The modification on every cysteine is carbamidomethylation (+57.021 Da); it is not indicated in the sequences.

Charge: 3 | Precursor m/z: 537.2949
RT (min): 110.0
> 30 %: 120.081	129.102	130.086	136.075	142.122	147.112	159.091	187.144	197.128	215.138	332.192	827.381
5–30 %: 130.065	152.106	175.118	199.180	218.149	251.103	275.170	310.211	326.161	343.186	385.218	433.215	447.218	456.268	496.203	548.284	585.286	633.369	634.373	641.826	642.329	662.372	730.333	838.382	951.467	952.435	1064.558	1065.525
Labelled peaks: 147.112 = y1 +K, 218.149 = y2 +A, 275.170 = y3 +G, 332.192 = y4 +G, 447.218 = y5 +D, 730.333 = y8 +PAD, 827.381 = y9 +P, 585.286 = y11^2 +WR, 641.826 = y12^2 +L, 215.138 = b2 +IT, 129.102 = y1-H2O, 130.086 = y1-NH3, 197.128 = b2-H2O, 310.211 = b3-H2O, 187.144 = a2, 343.186 = int WR, 456.268 = int LWR, 496.203 = int PPADD, 159.091 = Imm-W, 642.329 = y12^2 M+1
Proposed peptide: ITLLWRPPADDGGAK
Match confidence: near certain
PTMs: none
Formula: C73H116N20O21
Precursor mass error: +0.3 ppm
Bond coverage: 10 of 14
Protein: Titin (Ttn, A2ASS6)
Organism: Mus musculus
Neutral mass: 1608.863 Da

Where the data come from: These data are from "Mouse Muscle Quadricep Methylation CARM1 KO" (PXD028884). The sample was sourced from Mus musculus. Sample conditions: material: quadriceps muscle; genotype: CARM1 muscle knockout; extract: monomethyl arginine immunoaffinity enrichment. Enzymatic digestion was performed using trypsin. The measurements used Q Exactive HF as the mass spectrometer and HCD for fragmentation.